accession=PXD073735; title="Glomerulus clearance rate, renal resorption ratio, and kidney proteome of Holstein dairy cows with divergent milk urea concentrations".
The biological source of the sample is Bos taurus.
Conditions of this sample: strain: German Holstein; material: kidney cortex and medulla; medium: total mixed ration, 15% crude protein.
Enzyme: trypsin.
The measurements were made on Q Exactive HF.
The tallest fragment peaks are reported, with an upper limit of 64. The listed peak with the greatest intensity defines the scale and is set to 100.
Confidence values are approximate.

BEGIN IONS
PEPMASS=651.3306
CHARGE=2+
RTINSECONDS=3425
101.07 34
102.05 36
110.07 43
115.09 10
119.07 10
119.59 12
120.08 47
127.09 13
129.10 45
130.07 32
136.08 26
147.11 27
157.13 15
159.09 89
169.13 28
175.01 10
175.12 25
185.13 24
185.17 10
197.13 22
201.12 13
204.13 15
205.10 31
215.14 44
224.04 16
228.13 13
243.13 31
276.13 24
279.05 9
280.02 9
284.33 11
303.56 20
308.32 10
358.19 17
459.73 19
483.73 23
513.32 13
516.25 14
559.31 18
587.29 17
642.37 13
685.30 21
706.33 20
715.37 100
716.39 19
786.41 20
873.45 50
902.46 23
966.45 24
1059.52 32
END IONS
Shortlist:
1. LEWSAPLESGGR [fairly confident]
Monoisotopic mass: 1300.6412 Da
Precursor error: +4.2 ppm
Cleavages seen: 5 of 11
Protein match: Ephrin type-B receptor 4 (EPHB4, E1BIE4)
Species: Bos taurus
Measured neutral mass: 1300.647 Da
Annotated peaks: y(1) +R 175.12, y(7) 715.37, y(7)^2+ 358.19, y(8) +A 786.41, y(9) +S 873.45, y(10) +W 1059.52, b(2) +LE 243.13, b(4) +WS 516.25, b(5) +A 587.29, a(2) 215.14, Imm-E 102.05, Imm-W 159.09